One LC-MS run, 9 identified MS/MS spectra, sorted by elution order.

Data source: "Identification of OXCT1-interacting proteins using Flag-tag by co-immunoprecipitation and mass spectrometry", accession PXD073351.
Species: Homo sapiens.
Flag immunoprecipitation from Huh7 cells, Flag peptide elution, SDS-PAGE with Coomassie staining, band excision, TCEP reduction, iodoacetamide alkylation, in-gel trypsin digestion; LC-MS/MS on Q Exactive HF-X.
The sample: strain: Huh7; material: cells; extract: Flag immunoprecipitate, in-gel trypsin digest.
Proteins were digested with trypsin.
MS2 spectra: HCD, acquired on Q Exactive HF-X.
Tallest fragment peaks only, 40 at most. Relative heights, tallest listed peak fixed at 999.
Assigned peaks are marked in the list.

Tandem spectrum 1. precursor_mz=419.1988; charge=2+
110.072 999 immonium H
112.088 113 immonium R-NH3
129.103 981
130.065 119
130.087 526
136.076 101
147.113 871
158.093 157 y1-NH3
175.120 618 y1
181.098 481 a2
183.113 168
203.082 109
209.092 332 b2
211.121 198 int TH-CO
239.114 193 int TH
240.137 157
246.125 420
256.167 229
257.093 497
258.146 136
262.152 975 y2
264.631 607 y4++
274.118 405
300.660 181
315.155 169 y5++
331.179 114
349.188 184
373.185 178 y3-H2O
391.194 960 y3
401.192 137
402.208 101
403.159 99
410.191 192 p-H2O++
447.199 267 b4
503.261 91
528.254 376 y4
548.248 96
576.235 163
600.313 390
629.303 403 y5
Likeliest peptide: [Gln->pyro-Glu]-QPTHESR (near certain)
Error: +6.4 ppm

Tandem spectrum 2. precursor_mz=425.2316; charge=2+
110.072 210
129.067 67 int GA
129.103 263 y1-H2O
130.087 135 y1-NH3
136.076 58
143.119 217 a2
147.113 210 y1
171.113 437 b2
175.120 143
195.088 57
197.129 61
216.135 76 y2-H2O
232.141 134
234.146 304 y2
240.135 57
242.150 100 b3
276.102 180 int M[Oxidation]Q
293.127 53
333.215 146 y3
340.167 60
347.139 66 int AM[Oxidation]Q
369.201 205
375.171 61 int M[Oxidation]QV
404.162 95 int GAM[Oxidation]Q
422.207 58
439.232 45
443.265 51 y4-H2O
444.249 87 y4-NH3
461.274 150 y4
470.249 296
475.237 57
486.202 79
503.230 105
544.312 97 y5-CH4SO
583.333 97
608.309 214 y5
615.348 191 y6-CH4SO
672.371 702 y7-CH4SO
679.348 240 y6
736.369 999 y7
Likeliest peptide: LGAM[Oxidation]QVSK (near certain)
Error: +7.1 ppm

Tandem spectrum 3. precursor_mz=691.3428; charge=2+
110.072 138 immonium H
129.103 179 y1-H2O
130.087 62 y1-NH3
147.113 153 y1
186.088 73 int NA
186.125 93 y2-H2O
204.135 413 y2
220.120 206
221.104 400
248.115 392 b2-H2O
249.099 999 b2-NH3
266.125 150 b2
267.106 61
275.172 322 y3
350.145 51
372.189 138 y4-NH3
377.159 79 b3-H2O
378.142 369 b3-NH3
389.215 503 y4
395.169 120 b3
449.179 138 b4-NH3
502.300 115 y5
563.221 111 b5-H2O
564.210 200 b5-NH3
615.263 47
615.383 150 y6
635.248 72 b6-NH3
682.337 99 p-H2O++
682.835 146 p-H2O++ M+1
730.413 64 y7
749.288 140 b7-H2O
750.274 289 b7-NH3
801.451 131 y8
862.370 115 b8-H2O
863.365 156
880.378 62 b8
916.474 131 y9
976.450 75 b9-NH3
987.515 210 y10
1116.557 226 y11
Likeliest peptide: QHEADADLINAGK (near certain)
Error: +5.6 ppm

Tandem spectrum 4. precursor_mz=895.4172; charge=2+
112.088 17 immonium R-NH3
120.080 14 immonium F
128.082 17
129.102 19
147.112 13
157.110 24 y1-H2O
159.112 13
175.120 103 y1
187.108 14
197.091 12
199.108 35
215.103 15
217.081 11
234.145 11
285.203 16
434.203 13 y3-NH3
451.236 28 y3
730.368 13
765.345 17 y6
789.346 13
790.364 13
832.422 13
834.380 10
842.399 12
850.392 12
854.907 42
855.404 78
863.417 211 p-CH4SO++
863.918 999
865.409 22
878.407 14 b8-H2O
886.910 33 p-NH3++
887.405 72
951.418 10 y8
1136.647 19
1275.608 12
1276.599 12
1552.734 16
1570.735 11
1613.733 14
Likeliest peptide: RM[Oxidation]VSSYVGENAEFER (very likely)
Error: +5.4 ppm

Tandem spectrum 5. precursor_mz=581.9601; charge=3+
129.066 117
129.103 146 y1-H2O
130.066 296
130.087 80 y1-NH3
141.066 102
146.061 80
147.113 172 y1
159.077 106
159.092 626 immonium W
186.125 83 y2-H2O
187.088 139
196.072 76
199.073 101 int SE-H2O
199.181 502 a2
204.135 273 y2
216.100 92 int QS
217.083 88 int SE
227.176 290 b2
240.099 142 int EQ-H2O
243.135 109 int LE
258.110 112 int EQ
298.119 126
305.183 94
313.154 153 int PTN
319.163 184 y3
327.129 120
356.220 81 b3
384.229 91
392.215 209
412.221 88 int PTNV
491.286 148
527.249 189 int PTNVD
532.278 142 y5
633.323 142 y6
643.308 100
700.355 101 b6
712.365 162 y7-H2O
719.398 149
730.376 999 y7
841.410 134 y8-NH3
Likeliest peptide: LLEQSEWQPTNVDGK (near certain)
Error: +6.3 ppm

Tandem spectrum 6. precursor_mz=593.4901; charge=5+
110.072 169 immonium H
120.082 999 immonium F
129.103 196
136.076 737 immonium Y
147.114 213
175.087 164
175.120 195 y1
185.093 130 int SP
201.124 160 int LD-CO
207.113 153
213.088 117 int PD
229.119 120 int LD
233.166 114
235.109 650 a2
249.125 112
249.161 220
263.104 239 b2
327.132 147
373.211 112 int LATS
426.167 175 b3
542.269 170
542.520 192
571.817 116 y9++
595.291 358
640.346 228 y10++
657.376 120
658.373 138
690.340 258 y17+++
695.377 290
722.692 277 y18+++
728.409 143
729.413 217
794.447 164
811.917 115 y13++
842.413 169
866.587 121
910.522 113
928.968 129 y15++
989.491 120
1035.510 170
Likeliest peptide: DFYLATSPPDSFLDDHHLTRPHPER (very likely)
Error: +4.8 ppm

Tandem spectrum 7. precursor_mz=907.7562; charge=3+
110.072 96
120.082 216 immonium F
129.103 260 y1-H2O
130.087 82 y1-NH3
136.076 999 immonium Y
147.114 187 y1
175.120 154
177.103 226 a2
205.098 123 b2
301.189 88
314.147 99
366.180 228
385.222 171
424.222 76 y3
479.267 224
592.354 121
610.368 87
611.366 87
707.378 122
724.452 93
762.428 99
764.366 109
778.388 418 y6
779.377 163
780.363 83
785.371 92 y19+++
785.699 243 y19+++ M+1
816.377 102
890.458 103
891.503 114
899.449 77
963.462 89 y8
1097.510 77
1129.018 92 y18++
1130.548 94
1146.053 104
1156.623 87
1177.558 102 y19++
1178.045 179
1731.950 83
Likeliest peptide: GFYPPDIYTEWKM[Oxidation]NGQPQENYK (very likely)
Error: +9.2 ppm

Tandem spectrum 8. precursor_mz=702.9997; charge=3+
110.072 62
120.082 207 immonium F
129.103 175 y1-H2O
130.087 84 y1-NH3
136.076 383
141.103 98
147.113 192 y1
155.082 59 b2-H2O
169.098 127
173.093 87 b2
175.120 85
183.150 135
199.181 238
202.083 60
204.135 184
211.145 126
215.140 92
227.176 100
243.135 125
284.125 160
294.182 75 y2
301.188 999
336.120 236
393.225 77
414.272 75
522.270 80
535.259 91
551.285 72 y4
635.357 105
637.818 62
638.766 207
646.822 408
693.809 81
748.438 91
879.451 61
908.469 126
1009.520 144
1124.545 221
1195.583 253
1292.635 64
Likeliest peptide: ATSNVFAM[Oxidation]FDQSQIQEFK (very likely)
Error: +2.1 ppm
Probable co-eluting peptide: LPADTC[Carbamidomethyl]LLEFAR (2+), giving y1 175.120, b2 211.145, y3 393.225, y4 522.270, y5 635.357, y6 748.438, y7 908.469, y8 1009.520, y9 1124.545, y10 1195.583, y11 1292.635

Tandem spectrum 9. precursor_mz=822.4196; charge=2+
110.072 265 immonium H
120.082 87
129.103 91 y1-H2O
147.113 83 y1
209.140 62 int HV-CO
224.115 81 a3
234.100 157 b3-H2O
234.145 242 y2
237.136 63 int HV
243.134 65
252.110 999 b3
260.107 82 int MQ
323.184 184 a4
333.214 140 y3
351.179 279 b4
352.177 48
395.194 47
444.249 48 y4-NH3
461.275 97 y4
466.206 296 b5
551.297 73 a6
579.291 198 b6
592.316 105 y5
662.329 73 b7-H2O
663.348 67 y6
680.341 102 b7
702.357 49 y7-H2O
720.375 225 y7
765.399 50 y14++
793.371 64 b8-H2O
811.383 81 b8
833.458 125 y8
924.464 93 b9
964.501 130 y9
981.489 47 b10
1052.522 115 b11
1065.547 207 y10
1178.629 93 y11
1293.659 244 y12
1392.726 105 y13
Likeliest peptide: GGHVDLTMLGAMQVSK (near certain)
Error: +4.6 ppm